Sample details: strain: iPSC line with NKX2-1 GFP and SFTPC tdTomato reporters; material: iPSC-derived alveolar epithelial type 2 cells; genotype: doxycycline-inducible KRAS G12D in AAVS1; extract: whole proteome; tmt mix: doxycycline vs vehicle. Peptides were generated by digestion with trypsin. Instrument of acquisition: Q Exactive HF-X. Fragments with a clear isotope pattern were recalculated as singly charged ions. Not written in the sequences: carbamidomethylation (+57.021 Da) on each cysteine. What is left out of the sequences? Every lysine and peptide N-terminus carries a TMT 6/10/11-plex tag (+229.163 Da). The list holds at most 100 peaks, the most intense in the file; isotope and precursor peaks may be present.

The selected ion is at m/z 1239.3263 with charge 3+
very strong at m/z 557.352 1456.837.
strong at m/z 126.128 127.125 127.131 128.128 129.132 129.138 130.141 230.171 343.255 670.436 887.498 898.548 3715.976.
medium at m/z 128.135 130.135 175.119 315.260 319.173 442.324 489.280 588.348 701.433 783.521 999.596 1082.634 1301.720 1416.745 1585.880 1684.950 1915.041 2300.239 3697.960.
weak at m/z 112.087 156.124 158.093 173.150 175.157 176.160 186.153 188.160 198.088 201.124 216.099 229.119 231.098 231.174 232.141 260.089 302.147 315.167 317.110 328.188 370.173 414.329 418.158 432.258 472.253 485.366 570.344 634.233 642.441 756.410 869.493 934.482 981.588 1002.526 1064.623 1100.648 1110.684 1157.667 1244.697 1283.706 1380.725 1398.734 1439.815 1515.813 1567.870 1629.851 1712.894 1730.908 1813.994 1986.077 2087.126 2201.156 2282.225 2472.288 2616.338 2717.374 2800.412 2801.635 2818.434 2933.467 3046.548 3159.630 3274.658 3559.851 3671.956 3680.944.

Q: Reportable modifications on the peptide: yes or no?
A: No, there is none to report.

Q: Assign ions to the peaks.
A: Imm-R-17 at 112.09, reporter at 126.13, reporter at 127.13, reporter at 127.13, reporter at 128.13, reporter at 128.14, reporter at 129.13, reporter at 129.14, reporter at 130.14, reporter at 130.14, y1-17 at 158.09, y1 at 175.12, internal NT-18 at 198.09, internal LS at 201.12, internal NT at 216.10, internal DI at 229.12, tag ion at 230.17, internal TE at 231.10, tag ion+i at 231.17, y2 at 232.14, internal SGD at 260.09, y3-17 at 302.15, internal VNT at 315.17, a1 at 315.26, internal GSGD at 317.11, y3 at 319.17, internal VDI at 328.19, b1 at 343.26, a2 at 414.33, y4 at 432.26, b2 at 442.32, y5-17 at 472.25, y5 at 489.28, b3 at 557.35, internal PKD at 570.34, y6 at 588.35, a4 at 642.44, b4 at 670.44, y7 at 701.43, internal PKDGE at 756.41, b5 at 783.52, y9-18 at 869.49, y9 at 887.50, b6 at 898.55, b7-18 at 981.59, b7 at 999.60, y10 at 1002.53, b8-18 at 1082.63, b8 at 1100.65, b9 at 1157.67, b10 at 1244.70, b11-18 at 1283.71, b11 at 1301.72, b12-18 at 1398.73, b12 at 1416.75, y12-17 at 1439.82, y12 at 1456.84, b13 at 1515.81, y13-18 at 1567.87, y13 at 1585.88, b14 at 1629.85, y14 at 1684.95, b15-18 at 1712.89, b15 at 1730.91, y15 at 1813.99, y16 at 1915.04, y17 at 1986.08, y18 at 2087.13, y19 at 2201.16, y20-18 at 2282.23, y20 at 2300.24, y22 at 2472.29, y24 at 2616.34, y25 at 2717.37, y26-18 at 2800.41, y26 at 2818.43, y27 at 2933.47, y28 at 3046.55, y29 at 3159.63, y30 at 3274.66, parent at 3715.98

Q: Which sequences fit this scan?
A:
* IVDIIDTTGSGDVNTATEVEPKDGEIVGLSGR | 0.99

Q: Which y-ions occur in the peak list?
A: y1, y2, y3, y4, y5, y6, y7, y9, y10, y12, y13, y14, y15, y16, y17, y18, y19, y20, y22, y24, y25, y26, y27, y28, y29 and y30.